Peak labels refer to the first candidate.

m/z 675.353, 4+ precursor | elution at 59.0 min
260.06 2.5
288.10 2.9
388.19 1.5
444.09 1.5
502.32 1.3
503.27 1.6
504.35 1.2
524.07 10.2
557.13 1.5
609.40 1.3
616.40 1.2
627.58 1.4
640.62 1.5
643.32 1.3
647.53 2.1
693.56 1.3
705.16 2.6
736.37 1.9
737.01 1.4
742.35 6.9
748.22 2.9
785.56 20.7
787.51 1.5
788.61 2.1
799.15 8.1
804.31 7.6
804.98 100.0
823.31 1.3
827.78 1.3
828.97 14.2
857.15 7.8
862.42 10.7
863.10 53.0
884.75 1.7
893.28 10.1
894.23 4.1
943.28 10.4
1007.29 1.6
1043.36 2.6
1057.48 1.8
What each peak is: 524.07: y14^3; 893.28: y16^2 +ES; 705.16: y19^3 +TKV; 862.42: y23^3; 288.10: b2 +IC(+71.04); 1043.36: b9; 260.06: a2
Possible identities: {"IC(+71.04)GLQTKVESPQGLRDDTALNNVR": "highly likely"}
PTMs: propionamide on C2
Monoisotopic mass: 2697.3868 Da
Share of listed intensity explained: 13%
Bond coverage: 6 of 23
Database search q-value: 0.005
Order not shown by the fragments: G3-Q5, T6-V8, P11-R24

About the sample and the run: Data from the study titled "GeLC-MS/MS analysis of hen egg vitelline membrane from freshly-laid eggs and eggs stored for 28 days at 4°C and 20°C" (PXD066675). Derived from Gallus gallus. Experimental condition: strain: Lohmann Tradition laying hens; material: egg vitelline membrane; time: 28 days storage; treatment: storage at 20 °C. Protease used: trypsin. Run on LTQ Orbitrap Velos. The fragment scans are low resolution (about ±0.5 m/z).